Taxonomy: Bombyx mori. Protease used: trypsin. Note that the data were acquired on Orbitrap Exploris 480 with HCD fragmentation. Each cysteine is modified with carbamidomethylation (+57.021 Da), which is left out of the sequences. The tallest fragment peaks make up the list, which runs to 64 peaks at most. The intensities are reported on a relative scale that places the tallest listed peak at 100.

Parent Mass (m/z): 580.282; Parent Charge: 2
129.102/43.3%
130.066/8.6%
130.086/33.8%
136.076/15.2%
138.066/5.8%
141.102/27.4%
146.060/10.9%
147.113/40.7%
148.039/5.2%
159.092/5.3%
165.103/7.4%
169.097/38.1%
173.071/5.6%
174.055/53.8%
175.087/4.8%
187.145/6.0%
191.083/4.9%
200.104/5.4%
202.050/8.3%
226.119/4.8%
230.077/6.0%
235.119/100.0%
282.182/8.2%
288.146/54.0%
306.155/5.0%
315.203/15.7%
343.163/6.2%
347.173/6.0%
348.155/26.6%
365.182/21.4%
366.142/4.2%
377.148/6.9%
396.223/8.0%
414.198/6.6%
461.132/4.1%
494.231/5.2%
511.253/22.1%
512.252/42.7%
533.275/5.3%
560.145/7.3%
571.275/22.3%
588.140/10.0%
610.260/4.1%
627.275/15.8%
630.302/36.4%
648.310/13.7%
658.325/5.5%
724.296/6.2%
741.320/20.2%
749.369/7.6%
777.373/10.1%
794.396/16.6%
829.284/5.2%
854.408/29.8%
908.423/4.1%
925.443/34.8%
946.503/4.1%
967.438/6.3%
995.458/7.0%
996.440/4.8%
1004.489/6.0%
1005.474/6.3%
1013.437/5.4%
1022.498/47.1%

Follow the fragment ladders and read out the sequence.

The neutral mass of the precursor (m/z 580.282, 2+) is 1158.549 Da.

y ions: C-terminus first, starting mass water plus a proton (19.018):
y1 147.113: +128.095 = K
y 365.182: +218.069 = possibly A + M(+15.99), or M + S (order not shown)
y 512.252: +147.070 = F
y 627.275: +115.023 = D
y 741.320: +114.045 = N
y 854.408: +113.088 = L/I
y 925.443: +71.035 = A
y 1022.498: +97.055 = P
From the last y ion to the whole peptide (MH+): 137.06 = H

The b ladder begins at 1.007 (a proton) and is read from the N-terminus:
b2 235.119: +234.112 = possibly A + Y, or F + S, or H + P (order not shown)
b3 306.155: +71.036 = A
b5 533.275: +227.120 = possibly A + R, or L/I + N, or Q + V (order not shown)
b6 648.310: +115.035 = D
b 1013.437: +365.127 = a stretch that the mass alone does not identify
Step from the final b ion to the whole peptide (MH+ - H2O): 128.11 = K

So far the sequence reads HPALNDF[gap 218.069]K, with masses in place of the unread parts. I and L are not distinguished.

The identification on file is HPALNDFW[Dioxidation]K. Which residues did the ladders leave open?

218.069 = W[Dioxidation] (calculated 218.069)
The peptide's calculated mass is 1158.546 Da.

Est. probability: 0.90
What each peak is:
ion	m/z
y1	147.113
y2	365.182
y3	512.252
y4	627.275
y5	741.320
y6	854.408
y7	925.443
y8	1022.498
b2	235.119
b3	306.155
b5	533.275
b6	648.310
b8	1013.437
y1-H2O	129.102
y1-NH3	130.086
y2-H2O	347.173
y2-NH3	348.155
y4-NH3	610.260
y5-NH3	724.296
y7-NH3	908.423
y8-H2O	1004.489
y8-NH3	1005.474
b3-H2O	288.146
b6-H2O	630.302
b7-H2O	777.373
precursor-H2O^2	571.275
int PA-CO	141.102
int PA	169.097
int ND	230.077
int PAL	282.182
int LND	343.163
int FW[Dioxidation]	366.142
int NDF	377.148
int PALN	396.223
int ALND	414.198
int PALND	511.253
imm. W	159.092